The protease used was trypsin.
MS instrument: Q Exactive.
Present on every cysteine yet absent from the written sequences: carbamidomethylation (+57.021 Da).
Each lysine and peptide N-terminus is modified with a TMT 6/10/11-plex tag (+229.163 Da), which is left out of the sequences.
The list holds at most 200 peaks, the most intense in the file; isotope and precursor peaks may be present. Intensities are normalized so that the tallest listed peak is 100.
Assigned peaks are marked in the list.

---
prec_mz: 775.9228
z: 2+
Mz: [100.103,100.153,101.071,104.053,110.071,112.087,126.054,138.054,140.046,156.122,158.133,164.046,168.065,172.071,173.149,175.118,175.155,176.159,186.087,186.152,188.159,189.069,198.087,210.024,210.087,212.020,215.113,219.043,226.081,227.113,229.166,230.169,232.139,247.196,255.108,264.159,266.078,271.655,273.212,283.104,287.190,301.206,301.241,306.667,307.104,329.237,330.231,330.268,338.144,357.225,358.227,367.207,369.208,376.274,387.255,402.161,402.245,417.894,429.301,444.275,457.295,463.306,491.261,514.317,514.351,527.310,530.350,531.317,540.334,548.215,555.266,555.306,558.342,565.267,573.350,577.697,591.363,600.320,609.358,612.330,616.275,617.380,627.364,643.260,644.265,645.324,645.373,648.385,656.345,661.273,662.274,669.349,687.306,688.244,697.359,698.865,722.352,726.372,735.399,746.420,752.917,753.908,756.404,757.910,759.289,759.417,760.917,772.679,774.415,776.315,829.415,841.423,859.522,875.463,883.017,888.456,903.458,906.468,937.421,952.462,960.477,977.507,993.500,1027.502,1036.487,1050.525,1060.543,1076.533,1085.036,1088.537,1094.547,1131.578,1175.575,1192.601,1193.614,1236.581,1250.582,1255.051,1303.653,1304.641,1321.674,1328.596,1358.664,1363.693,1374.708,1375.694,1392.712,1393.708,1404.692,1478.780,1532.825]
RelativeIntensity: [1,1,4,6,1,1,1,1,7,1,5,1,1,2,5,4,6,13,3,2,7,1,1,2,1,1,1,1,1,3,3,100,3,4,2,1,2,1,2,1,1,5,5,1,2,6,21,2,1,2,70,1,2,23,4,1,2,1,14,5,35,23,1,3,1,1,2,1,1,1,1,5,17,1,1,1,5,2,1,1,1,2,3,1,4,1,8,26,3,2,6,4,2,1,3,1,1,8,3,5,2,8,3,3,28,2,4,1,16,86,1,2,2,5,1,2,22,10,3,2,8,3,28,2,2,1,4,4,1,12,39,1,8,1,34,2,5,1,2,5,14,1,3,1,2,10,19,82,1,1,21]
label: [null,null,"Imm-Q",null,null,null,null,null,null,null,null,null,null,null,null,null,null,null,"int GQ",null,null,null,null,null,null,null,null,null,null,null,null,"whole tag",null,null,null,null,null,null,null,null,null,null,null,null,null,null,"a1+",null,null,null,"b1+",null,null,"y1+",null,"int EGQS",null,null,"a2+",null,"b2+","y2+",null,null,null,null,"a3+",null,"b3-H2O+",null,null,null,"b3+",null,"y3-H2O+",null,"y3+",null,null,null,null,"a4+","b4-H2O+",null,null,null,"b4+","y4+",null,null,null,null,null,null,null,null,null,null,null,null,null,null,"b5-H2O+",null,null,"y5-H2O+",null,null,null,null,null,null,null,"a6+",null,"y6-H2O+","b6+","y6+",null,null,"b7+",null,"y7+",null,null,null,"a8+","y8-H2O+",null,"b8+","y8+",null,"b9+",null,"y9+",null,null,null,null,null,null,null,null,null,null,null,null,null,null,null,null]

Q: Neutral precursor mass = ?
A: Neutral mass: 1549.831 Da; formula: (m/z − 1.00728) × 2.

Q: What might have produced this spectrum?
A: QVTSEEGQSK (99%)

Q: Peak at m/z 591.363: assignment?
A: Assignment for m/z 591.363: y3+, i.e. the last 3 residues (QSK), charge 1+.

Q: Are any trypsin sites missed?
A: Count: 0.

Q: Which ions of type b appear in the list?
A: b1, b2, b3, b4, b6, b7, b8 and b9.

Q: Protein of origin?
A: small monomeric GTPase (NEMVEDRAFT_v1g181274, A7RRV2), residues 133 to 142.